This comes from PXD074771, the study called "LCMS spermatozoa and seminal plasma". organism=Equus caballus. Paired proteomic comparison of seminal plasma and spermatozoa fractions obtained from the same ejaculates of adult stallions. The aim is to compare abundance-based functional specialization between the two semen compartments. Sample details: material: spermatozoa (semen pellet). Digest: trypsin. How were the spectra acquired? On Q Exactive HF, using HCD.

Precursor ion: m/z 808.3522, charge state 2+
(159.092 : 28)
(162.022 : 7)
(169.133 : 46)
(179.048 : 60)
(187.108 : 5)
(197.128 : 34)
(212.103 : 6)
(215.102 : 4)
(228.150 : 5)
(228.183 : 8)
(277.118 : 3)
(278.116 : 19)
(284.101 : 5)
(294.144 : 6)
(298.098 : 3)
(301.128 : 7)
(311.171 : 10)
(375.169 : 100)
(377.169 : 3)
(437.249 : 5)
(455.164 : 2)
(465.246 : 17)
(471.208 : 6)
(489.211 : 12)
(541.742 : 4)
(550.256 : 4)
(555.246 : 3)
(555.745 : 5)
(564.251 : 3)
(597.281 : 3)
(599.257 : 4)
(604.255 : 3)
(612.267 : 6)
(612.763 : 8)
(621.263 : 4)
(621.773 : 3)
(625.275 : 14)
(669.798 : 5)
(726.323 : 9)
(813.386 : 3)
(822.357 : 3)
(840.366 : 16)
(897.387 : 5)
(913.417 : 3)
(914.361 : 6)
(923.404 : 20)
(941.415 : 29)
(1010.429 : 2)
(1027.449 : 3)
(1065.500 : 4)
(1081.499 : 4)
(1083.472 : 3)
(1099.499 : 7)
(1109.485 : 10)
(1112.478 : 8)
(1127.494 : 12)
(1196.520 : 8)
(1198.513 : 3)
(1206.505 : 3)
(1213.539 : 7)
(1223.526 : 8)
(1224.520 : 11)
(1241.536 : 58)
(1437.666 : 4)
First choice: DVLHC(cam)TNTWNPVC(cam)
Est. probability: 0.99
Elemental formula: C68H102N20O22S2; Monoisotopic mass: 1614.6919 Da; Order taken from the database: D1-V2, L3-H4
Annotation:
m/z 179.048: y1
m/z 278.116: y2
m/z 375.169: y3
m/z 489.211: y4
m/z 215.102: b2
m/z 465.246: b4
m/z 625.275: b5
m/z 726.323: b6
m/z 840.366: b7
m/z 941.415: b8
m/z 471.208: b8 2+
m/z 1127.494: b9
m/z 564.251: b9 2+
m/z 1241.536: b10
m/z 669.798: b11 2+
m/z 1437.666: b12
m/z 822.357: b7-H2O
m/z 923.404: b8-H2O
m/z 1109.485: b9-H2O
m/z 555.246: b9-H2O 2+
m/z 1223.526: b10-H2O
m/z 1224.520: b10-NH3
m/z 612.267: b10-H2O 2+
m/z 612.763: b10-NH3 2+
m/z 187.108: a2
m/z 437.249: a4
m/z 597.281: a5
m/z 913.417: a8
m/z 1099.499: a9
m/z 1213.539: a10
m/z 169.133: PV-CO internal
m/z 197.128: PV internal
m/z 212.103: NP internal
m/z 298.098: HC(cam) internal
m/z 301.128: WN internal
m/z 311.171: NPV internal
m/z 159.092: W immonium
m/z 555.745: b9-H2O 2+ isotope